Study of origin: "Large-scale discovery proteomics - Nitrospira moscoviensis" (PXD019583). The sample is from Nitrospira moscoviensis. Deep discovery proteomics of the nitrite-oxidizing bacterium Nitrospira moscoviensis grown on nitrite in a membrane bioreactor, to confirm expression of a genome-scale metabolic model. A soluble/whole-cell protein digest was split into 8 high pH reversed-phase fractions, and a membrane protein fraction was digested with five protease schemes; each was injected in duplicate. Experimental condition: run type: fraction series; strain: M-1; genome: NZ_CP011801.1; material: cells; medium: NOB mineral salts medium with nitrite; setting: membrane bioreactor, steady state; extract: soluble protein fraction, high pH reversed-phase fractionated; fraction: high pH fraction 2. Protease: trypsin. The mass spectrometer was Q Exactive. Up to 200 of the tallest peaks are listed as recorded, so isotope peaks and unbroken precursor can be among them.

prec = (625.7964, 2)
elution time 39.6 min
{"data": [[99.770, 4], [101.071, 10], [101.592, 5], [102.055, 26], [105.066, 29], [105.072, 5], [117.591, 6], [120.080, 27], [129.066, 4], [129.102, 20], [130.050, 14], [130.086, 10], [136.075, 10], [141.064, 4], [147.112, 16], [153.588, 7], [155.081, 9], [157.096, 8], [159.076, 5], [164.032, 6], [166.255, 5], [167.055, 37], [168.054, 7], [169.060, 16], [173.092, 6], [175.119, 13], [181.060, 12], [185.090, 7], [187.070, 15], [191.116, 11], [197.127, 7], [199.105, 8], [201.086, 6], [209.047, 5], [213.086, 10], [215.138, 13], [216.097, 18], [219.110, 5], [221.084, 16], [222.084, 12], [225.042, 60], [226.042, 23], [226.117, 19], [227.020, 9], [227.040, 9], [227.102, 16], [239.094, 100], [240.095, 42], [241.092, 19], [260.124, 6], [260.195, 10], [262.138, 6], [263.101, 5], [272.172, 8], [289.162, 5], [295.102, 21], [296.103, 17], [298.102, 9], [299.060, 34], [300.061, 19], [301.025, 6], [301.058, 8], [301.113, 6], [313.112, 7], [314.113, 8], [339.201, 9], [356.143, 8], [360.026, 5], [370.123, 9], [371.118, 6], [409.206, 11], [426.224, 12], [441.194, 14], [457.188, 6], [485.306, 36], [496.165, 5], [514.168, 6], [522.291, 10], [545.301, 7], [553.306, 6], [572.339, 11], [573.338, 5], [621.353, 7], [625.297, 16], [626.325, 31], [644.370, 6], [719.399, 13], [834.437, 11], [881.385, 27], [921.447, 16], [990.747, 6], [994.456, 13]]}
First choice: EGETDFSPQIK (0.99)
Modifications: none | Formula: C54H83N13O21 | Calculated monoisotopic mass: 1249.5826 Da | Error: -3.5 ppm | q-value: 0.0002 | Organism: Nitrospira moscoviensis
Assignments:
101.071 → imm Q
102.055 → a1
120.080 → imm F
129.102 → y1-H2O
130.086 → y1-NH3
147.112 → y1
159.076 → a2
169.060 → b2-H2O
187.070 → b2
260.195 → y2
298.102 → b3-H2O
339.201 → internal-PQI
409.206 → y7-NH3 2+
485.306 → y4
514.168 → b5-H2O
572.339 → y5
573.338 → y5 M+1
719.399 → y6
834.437 → y7